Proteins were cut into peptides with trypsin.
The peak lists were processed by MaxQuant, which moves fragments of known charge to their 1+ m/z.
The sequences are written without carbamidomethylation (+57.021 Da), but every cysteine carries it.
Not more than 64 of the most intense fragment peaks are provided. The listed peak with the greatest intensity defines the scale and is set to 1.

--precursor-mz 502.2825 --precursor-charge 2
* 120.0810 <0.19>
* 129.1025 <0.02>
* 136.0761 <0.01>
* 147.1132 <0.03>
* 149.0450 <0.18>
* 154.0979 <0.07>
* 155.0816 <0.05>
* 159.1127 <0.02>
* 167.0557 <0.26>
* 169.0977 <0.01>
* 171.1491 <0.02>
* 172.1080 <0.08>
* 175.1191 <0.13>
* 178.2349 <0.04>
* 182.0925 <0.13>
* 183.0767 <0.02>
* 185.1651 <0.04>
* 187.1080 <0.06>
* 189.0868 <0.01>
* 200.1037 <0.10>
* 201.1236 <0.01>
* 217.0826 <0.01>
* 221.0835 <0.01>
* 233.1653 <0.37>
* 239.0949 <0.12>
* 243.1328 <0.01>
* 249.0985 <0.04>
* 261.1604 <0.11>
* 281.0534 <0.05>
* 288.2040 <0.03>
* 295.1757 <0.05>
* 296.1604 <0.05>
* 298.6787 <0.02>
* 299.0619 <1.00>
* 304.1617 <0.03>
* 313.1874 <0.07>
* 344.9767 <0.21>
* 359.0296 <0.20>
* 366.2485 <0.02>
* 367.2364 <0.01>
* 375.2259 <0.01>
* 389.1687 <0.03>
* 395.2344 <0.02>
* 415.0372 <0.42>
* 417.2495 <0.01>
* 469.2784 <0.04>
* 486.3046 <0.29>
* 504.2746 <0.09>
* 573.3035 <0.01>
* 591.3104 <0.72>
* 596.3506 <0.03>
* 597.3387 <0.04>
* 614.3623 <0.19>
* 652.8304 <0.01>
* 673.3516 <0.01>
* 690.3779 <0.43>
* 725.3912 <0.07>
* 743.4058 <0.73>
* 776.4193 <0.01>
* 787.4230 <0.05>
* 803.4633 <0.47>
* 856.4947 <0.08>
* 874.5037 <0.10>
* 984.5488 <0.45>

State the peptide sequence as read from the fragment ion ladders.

The uncharged mass of the precursor at m/z 502.2825 (2+) is 1002.550 Da.

y ladder as read from the C-terminus, with water plus a proton (19.018) as the base:
y1 175.1191: +156.1013 = R
y2 288.2040: +113.0849 = L/I
y4 486.3046: +198.1006 = possibly P + T
y5 614.3623: +128.0577 = Q
y6 743.4058: +129.0435 = E
y7 856.4947: +113.0889 = L/I
The whole peptide (MH+) lies 147.06 above the last y ion, matching F

These singly charged ions give only part of the sequence: FLEQ{198.1006}LR. Leu and Ile weigh the same, so both are written L.

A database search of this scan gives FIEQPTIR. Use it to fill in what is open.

PT accounts for the 198.1006 gap (calc. 198.100).
Peptide mass: 1002.550 Da (calculated).

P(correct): 98%
Ions assigned: 120.0810 [imm. F], 175.1191 [y1], 233.1653 [a2], 261.1604 [b2], 288.2040 [y2], 298.6787 [y5-18^2], 469.2784 [y4-17], 486.3046 [y4], 596.3506 [y5-18], 597.3387 [y5-17], 614.3623 [y5], 725.3912 [y6-18], 743.4058 [y6], 856.4947 [y7]
Apparently also in the isolation window: QALVSSLER, charge 2, m/z 501.78; its peaks: 200.1037 [b2], 304.1617 [y2], 313.1874 [b3], 417.2495 [y3], 591.3104 [y5], 690.3779 [y6], 803.4633 [y7], 874.5037 [y8]